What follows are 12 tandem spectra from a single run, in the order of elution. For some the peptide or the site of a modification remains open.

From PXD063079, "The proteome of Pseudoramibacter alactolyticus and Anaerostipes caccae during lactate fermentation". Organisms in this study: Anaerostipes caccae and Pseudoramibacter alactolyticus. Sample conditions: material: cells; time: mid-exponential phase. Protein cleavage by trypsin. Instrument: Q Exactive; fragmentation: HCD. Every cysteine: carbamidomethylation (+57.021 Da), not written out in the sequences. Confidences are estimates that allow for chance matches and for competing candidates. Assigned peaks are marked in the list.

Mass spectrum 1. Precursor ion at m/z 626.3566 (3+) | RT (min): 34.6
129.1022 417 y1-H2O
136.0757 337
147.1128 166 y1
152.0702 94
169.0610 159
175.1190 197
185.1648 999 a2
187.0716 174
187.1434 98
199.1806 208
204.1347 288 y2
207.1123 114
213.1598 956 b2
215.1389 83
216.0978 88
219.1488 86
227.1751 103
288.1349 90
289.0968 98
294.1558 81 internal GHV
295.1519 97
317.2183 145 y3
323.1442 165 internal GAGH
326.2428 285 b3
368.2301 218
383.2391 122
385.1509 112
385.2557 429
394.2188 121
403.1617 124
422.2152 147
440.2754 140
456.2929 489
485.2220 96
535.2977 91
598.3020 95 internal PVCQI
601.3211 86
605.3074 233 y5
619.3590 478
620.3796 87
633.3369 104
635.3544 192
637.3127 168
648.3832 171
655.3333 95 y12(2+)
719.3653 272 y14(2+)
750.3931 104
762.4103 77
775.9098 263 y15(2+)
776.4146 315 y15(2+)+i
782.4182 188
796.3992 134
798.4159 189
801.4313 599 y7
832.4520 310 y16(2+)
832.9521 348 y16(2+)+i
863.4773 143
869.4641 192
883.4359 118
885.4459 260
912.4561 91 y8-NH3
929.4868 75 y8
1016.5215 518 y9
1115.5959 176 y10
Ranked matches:
  LVILGAGHVSQPVCQIGK selected as M+1 (prob. 0.99)

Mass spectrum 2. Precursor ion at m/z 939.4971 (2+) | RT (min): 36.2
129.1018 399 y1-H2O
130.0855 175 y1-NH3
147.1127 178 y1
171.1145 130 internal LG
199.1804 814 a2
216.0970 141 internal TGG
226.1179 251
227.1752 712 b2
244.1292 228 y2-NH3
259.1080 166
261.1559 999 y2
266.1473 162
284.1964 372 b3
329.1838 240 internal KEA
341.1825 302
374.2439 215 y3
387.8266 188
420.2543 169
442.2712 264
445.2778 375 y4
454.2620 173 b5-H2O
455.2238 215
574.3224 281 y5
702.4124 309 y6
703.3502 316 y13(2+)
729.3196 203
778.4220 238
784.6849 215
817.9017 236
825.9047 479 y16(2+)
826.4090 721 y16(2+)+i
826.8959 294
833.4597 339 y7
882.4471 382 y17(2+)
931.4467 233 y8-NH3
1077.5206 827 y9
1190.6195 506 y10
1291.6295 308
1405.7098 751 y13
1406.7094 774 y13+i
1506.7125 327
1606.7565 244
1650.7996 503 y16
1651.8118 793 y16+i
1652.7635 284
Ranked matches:
  ILGSTGGTIEDMKEAINK selected as M+1 (prob. 0.99)

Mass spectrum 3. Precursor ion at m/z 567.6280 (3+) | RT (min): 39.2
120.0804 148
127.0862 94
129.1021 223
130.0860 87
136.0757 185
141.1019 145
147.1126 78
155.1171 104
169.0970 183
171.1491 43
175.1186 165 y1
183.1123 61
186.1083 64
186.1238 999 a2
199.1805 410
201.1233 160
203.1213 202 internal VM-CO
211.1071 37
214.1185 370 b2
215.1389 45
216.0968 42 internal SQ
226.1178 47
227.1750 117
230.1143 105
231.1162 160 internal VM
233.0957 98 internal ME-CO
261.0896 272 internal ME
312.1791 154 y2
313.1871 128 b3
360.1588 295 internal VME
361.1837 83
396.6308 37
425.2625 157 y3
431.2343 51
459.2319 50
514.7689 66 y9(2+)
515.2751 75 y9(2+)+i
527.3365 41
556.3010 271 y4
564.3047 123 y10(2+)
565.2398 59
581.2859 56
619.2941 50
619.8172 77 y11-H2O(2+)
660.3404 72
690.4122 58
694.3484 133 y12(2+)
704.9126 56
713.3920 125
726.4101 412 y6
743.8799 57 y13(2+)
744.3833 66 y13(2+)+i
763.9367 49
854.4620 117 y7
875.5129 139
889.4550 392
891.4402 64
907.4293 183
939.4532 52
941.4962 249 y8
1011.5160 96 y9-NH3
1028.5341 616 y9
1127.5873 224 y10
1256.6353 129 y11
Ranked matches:
  NVVMEVSSQGLMLHR selected as M+1 (prob. 0.99)

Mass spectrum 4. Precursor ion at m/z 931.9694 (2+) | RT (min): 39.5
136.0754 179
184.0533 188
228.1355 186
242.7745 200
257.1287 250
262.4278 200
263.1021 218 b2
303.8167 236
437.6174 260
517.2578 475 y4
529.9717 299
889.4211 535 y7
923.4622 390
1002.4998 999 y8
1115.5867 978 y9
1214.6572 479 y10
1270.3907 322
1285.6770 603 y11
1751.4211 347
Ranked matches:
  FDENAAVIIKEDMNPR selected as M+1 (prob. 0.90)

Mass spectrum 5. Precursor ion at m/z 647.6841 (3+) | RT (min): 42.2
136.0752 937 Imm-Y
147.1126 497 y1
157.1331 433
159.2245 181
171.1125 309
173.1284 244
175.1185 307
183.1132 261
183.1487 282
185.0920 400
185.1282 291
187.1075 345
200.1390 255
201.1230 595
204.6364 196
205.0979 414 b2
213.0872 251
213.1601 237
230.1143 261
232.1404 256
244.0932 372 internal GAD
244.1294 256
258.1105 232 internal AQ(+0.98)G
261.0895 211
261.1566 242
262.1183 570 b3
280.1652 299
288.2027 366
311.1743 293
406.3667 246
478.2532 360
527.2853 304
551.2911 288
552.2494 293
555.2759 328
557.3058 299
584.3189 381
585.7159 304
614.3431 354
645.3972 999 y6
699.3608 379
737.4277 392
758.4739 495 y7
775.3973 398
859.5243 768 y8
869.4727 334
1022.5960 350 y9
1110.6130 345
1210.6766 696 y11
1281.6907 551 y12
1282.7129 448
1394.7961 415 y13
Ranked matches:
  FGGADVLATSYTLAQ(+0.98)GIKK (prob. 0.90)

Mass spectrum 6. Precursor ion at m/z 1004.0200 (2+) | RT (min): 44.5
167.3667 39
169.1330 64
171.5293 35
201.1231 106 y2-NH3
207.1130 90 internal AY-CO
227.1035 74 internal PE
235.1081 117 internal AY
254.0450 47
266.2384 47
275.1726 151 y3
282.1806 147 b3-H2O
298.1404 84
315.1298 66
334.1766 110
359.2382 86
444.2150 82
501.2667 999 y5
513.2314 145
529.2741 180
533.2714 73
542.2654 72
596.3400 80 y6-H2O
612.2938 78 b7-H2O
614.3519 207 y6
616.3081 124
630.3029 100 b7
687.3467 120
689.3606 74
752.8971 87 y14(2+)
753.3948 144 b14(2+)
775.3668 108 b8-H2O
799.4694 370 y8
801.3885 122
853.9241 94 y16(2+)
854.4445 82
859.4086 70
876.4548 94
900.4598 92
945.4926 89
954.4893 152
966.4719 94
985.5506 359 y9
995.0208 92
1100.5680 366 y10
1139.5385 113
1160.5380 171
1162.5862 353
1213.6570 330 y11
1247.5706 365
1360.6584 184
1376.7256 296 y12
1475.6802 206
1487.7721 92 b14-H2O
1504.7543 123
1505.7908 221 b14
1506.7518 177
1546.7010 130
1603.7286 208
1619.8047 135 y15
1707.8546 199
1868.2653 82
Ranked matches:
  VSLSDGAYIDWGKLPEGAK selected as M+1 (prob. 0.99)

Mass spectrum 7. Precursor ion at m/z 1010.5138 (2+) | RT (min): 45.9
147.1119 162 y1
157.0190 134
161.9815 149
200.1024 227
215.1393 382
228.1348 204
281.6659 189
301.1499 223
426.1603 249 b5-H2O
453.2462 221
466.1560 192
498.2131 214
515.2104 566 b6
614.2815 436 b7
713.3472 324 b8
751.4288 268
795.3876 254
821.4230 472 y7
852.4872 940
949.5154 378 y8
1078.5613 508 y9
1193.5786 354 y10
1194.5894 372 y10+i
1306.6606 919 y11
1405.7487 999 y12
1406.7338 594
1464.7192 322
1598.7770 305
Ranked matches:
  N(+0.98)GGVDAVVIDEKPAMEFVK selected as M+1 (prob. 0.90)

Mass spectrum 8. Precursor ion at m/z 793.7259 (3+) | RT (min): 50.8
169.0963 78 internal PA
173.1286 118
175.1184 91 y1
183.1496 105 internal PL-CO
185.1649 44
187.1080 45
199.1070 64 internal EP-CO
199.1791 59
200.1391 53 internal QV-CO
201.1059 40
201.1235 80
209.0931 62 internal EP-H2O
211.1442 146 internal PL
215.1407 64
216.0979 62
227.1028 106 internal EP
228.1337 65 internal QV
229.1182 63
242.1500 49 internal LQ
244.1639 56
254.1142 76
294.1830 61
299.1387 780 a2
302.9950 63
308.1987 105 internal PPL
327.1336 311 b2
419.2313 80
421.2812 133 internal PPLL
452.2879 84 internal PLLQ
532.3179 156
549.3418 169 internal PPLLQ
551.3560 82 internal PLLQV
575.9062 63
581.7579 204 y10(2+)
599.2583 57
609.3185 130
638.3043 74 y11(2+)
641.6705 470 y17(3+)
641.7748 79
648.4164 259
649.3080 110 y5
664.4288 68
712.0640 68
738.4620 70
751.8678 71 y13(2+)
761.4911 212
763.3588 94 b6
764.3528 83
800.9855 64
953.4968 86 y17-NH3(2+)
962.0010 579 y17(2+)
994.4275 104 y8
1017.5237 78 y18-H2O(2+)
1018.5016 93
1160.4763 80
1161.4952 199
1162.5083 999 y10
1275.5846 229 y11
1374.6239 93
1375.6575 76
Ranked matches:
  YYEPPLLQVIPAACNACKDR selected as M+1 (prob. 0.90)

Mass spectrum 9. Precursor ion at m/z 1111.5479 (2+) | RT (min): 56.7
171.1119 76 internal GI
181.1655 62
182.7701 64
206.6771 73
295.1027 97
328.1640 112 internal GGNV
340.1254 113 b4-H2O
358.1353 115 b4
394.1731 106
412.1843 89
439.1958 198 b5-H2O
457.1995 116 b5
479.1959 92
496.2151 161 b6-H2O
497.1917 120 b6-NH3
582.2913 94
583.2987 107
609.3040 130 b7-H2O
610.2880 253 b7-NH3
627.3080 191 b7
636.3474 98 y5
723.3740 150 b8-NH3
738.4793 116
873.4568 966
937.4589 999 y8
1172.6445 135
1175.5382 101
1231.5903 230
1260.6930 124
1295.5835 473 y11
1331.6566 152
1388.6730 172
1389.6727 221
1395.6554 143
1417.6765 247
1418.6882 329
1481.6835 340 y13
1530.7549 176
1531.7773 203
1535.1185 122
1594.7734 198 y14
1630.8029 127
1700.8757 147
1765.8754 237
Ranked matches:
  EGGNVGIISVGWDP(+15.99)GMFSLNR selected as M+1 (prob. 0.50)
  EGGNVGIISVGWDPGM(+15.99)FSLNR selected as M+1 (prob. 0.40)
These differ only in where the modification sits.

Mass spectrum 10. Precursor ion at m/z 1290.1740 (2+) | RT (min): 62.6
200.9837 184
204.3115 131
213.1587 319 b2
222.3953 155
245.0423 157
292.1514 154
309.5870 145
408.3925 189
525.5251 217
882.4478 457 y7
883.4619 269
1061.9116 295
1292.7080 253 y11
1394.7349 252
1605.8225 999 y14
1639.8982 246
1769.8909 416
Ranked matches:
  LVLYSSFYPDTPISISPDWLHK selected as M+1 (prob. 0.60)

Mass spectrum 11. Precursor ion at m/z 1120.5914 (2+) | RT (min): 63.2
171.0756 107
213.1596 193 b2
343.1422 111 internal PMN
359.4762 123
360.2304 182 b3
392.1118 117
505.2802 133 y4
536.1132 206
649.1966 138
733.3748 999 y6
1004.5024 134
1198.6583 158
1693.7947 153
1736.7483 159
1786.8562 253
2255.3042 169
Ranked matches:
  VLFLQGGASSQFSAIPMNLMK selected as M+1 (prob. 0.60)

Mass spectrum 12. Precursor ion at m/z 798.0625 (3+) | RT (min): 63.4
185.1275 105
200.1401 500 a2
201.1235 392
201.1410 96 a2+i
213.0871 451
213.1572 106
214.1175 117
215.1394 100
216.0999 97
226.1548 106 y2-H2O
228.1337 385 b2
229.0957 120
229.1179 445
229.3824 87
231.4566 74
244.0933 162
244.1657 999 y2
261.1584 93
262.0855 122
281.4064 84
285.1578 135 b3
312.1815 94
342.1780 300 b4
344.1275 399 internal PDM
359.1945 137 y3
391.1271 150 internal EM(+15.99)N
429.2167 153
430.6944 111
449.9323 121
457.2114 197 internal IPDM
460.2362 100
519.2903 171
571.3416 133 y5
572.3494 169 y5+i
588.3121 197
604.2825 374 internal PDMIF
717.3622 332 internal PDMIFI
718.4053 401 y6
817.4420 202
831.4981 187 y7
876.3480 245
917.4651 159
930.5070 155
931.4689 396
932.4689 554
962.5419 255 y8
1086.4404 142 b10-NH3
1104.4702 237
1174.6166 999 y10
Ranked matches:
  NLGGIEEM(+15.99)NEIPDMIFIVDPK selected as M+2 (prob. 0.95)